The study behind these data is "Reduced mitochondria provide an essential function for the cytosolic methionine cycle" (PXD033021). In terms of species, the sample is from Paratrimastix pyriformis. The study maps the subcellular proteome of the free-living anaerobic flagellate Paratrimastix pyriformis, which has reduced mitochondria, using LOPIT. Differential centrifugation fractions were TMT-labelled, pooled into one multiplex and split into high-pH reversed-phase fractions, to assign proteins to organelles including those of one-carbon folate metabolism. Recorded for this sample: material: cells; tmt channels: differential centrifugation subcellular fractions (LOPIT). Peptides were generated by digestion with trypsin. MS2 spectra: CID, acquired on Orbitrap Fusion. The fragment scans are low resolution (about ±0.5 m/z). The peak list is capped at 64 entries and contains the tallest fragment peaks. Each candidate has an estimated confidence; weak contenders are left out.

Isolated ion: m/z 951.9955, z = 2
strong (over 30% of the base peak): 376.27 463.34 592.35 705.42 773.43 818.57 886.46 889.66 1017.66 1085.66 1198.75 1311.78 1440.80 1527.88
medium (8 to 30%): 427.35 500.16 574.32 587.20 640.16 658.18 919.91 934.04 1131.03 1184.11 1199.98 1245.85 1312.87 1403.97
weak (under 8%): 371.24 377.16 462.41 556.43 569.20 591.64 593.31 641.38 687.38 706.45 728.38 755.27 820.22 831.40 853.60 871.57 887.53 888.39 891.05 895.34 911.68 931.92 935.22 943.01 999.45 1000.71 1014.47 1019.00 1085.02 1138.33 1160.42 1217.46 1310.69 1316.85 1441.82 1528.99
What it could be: {"[Acetyl]-AQEESADIQALIESK[TMT6plex]": "very strong"}
Mass error: -1.1 ppm
Matched intensity: 86%
Backbone bonds with an ion: 12 of 14
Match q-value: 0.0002
Source protein: Coatomer subunit beta (PAPYR_2611, A0ABQ8US33)
Taxon: Paratrimastix pyriformis
Residues the ladder does not order: A1-E3
What each peak is: 371.24 = b3, 376.27 = y1, 377.16 = y1 M+1, 463.34 = y2, 500.16 = b4, 569.20 = b5-H2O, 574.32 = y3-H2O, 587.20 = b5, 592.35 = y3, 593.31 = y3 M+1, 640.16 = b6-H2O, 658.18 = b6, 687.38 = y4-H2O, 705.42 = y4, 706.45 = y4 M+1, 755.27 = b7-H2O, 773.43 = b7, 818.57 = y5, 871.57 = y6-H2O, 886.46 = b8, 887.53 = b8 M+1, 889.66 = y6, 1000.71 = y7-NH3, 1014.47 = b9, 1017.66 = y7, 1085.66 = b10, 1131.03 = y8, 1198.75 = b11, 1245.85 = y9, 1311.78 = b12, 1312.87 = b12 M+1, 1316.85 = y10, 1403.97 = y11, 1440.80 = b13, 1441.82 = b13 M+1, 1527.88 = b14, 1528.99 = b14 M+1